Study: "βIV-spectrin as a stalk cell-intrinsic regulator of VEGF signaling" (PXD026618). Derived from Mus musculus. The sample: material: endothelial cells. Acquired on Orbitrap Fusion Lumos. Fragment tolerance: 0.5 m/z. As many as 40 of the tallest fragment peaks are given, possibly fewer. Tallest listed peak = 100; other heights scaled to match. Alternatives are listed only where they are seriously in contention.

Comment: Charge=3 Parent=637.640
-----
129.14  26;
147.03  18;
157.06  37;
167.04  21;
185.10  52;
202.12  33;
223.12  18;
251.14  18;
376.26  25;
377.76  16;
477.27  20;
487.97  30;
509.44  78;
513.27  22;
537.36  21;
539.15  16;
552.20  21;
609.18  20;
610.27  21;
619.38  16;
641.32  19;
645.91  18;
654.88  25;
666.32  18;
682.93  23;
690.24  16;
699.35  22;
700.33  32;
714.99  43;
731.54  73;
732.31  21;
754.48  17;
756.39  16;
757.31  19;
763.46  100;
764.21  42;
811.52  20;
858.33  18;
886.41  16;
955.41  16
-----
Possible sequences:
1. SNPSPPSAAM(ox)GSAVQHSAAK, probability 99%
PTMs: oxidation on M10
Molecular formula: C78H127N25O29S
Share of listed intensity explained: 46%
Cleavages seen: 10 of 19
Protein: Nuclear pore complex protein Nup214 (Nup214, Q80U93)
Residues: 1136-1155
Organism: Mus musculus
Residues the ladder does not order: S1-N2, P3-S4, S7-M10, G11-S12, A13-V14, S17-A19
Matched peaks: y1-H2O at 129.14, y1 at 147.03, b2-NH3 at 185.10, b2 at 202.12, y4 at 376.26, y15+++ at 477.27, y16+++ at 509.44, y5 at 513.27, y6 at 641.32, y14++ at 666.32, y15++ at 714.99, y16-H2O++ at 754.48, y16++ at 763.46, y8 at 811.52, y10 at 955.41